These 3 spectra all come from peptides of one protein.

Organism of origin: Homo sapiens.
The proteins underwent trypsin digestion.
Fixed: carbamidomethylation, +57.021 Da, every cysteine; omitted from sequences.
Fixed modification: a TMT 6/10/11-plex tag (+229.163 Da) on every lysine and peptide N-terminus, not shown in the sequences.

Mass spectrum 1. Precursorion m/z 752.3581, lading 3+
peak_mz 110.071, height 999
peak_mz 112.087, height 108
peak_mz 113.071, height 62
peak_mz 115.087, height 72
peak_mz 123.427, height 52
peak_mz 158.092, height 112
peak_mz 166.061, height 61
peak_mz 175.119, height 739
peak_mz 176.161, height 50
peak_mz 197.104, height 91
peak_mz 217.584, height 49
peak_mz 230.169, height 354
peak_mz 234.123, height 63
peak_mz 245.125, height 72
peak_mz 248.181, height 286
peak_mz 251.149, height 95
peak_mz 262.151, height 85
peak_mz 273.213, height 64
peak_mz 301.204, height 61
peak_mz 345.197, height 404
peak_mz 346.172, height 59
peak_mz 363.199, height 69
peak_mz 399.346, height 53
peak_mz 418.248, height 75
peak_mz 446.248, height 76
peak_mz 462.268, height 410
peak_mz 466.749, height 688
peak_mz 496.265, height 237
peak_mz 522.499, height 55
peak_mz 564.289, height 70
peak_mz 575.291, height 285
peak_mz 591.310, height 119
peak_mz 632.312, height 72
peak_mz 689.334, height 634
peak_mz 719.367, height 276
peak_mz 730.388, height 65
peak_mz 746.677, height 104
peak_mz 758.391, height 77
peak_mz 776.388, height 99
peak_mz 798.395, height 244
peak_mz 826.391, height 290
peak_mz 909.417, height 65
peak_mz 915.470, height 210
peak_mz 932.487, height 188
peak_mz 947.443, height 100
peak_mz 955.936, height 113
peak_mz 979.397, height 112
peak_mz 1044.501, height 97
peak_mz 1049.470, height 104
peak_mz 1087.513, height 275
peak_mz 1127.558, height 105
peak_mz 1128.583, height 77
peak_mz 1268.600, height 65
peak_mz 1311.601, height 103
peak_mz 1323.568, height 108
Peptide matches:
#1 DTENHTSHGDGRQEVTSR - 99%
Peak assignments:
110.071  imm. H
112.087  imm. R-NH3
158.092  y1-NH3+
175.119  y1+
230.169  intact tag
245.125  y2-NH3+
262.151  y2+
345.197  b1+
346.172  y3-NH3+
363.199  y3+
418.248  a2+
446.248  b2+
462.268  y4+
466.749  y8++
575.291  b3+
591.310  y5+
689.334  b4+
719.367  y6+
746.677  prec-NH3+++
798.395  a5+
826.391  b5+
909.417  b6-H2O+
915.470  y8-NH3+
932.487  y8+
955.936  y17++
1087.513  y10-NH3+
1311.601  y12-NH3+
1323.568  b10+

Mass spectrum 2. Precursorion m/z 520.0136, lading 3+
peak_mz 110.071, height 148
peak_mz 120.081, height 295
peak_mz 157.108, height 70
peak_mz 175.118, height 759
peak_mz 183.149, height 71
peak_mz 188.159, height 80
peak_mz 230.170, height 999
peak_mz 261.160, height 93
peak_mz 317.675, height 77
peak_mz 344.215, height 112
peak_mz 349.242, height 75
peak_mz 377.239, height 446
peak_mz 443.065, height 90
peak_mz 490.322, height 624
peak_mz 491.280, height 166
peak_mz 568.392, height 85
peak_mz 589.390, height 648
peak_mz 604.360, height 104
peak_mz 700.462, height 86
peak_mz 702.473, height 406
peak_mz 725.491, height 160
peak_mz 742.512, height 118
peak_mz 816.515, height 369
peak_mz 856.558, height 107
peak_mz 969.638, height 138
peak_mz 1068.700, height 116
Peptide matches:
#1 FLVLNPIKR - 99%
Peak assignments:
120.081  imm. F
157.108  y1-H2O+
175.118  y1+
230.170  intact tag
349.242  a1+
377.239  b1+
490.322  b2+
589.390  b3+
702.473  b4+
725.491  y4-NH3+
742.512  y4+
816.515  b5+
856.558  y5+
969.638  y6+
1068.700  y7+

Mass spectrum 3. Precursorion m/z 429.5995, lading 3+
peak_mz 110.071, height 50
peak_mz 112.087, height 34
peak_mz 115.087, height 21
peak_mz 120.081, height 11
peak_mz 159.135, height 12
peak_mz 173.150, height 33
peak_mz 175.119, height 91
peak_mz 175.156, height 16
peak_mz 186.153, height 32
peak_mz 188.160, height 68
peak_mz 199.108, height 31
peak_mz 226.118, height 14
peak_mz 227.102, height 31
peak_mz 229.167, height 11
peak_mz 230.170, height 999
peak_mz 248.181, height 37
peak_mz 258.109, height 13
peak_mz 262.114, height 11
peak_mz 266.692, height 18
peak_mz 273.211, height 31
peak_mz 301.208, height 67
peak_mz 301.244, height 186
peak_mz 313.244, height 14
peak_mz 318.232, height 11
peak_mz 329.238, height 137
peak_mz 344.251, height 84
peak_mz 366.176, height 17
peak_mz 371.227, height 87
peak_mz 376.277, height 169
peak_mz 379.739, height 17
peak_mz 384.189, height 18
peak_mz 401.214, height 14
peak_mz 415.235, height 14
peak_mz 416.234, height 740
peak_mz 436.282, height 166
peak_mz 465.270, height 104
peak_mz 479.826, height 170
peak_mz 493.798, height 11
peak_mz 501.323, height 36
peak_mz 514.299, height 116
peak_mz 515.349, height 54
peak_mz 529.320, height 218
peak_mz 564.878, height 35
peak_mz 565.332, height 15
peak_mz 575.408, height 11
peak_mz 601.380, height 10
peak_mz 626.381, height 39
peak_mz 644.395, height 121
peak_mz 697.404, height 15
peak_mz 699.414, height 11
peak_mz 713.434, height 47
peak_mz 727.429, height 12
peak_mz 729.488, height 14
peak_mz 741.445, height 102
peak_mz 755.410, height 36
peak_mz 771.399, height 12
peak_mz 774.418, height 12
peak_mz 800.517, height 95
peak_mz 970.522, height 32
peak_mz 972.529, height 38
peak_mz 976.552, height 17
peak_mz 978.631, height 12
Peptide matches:
#1 ADIPERK - 98%
Peak assignments:
112.087  imm. R-NH3
199.108  int. PE-CO
227.102  int. PE
230.170  intact tag
266.692  y2++
273.211  a1+
301.208  b1+
371.227  y4-NH3++
376.277  y1+
379.739  y4++
416.234  b2+
436.282  y5++
493.798  y6++
501.323  a3+
515.349  y2-NH3+
529.320  b3+
626.381  b4+
644.395  y3-NH3+
741.445  y4-NH3+
755.410  b5+

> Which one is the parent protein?
MAP/microtubule affinity-regulating kinase 3 (MARK3, P27448).

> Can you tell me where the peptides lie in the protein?
DTENHTSHGDGRQEVTSR (14-31), FLVLNPIKR (287-295), ADIPERK (481-487).

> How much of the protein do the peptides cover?
Sequence coverage: 34/753 residues, 5%.